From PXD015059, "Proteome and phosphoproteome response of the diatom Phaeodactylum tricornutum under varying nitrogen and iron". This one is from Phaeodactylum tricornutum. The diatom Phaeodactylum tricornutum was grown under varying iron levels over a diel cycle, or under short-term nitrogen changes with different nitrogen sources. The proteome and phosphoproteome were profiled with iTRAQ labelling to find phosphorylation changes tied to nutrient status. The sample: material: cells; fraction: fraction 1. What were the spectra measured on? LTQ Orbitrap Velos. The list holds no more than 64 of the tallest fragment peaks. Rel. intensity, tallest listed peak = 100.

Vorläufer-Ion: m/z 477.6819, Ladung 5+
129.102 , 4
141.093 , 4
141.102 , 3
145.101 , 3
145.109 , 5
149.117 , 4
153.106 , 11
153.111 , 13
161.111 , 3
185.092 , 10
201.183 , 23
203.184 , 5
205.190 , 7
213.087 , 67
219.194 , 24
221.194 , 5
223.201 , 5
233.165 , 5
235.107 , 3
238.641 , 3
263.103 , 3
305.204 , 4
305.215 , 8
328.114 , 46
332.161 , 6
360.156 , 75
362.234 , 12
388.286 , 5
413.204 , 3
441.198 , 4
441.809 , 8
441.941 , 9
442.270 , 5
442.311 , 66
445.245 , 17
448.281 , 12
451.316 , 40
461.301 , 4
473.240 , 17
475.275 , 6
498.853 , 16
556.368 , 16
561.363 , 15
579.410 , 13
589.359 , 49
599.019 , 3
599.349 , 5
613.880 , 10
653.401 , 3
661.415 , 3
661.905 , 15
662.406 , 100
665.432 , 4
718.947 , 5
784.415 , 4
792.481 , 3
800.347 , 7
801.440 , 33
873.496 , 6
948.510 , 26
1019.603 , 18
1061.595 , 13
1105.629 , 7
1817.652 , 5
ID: [iTRAQ8plex]-GNIPDFIPDDIK[iTRAQ8plex]K[iTRAQ8plex] (0.99)
Formula: C88[13C]21H178N25[15N]3O30
Backbone bonds with an ion: 10 of 12
Measured neutral mass: 2383.373 Da
Order not fixed by the main ion series: N2-I3, P4-D5
Peaks accounted for:
int. PD-CO	185.092
int. PD	213.087
int. DF-CO	235.107
int. DF	263.103
intact tag	305.215
int. PDD	328.114
int. PDF	360.156
b1	362.234
int. IPDD	441.198
y6³⁺	441.941
y6³⁺ iso1	442.270
y2²⁺	442.311
a2	448.281
y1	451.316
int. IPDF	473.240
y3²⁺	498.853
y4²⁺	556.368
a3	561.363
b3	589.359
y10³⁺	599.349
y5²⁺	613.880
y6-H2O²⁺	653.401
int. DIK[iTRAQ8plex]	661.415
y6²⁺	662.406
y7²⁺	718.947
b5-NH3	784.415
y8²⁺	792.481
b5	801.440
int. PDDIK[iTRAQ8plex]	873.496
b6	948.510
b7	1061.595